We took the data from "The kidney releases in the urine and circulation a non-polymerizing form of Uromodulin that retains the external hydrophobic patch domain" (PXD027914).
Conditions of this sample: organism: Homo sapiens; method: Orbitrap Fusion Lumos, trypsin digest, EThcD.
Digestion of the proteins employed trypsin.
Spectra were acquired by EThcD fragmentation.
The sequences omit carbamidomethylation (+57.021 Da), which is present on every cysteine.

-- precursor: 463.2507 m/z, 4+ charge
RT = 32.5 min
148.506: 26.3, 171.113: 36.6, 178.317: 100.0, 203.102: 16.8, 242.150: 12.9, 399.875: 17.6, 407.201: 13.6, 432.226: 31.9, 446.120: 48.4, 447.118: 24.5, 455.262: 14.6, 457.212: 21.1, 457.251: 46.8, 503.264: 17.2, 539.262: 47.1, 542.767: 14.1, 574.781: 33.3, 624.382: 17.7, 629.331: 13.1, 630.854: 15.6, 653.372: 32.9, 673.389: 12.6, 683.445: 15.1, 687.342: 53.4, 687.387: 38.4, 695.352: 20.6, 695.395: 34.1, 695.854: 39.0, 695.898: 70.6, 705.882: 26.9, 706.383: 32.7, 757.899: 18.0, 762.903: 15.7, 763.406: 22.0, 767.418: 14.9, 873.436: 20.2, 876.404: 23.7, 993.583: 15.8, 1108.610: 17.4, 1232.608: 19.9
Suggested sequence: YRVGTNHQQLPVNAPR (very likely, 90%)
Mods: none; Molecular formula: C80H128N28O23; Precursor error: +1.6 ppm; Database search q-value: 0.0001; Neutral mass: 1848.974 Da; Order not fixed by the main ion series: Y1-R2, V3-T5, N6-Q9, A14-R16
What each peak is: y4 at 457.251, y6 at 653.372, c12 2+ M+1 at 706.383, b11 3+ at 432.226, c12 2+ at 705.882, c13 2+ M+1 at 763.406, z14 2+ at 757.899, b10 3+ at 399.875, b13 3+ at 503.264, c13 2+ at 762.903, b9 2+ at 542.767, z11 2+ at 629.331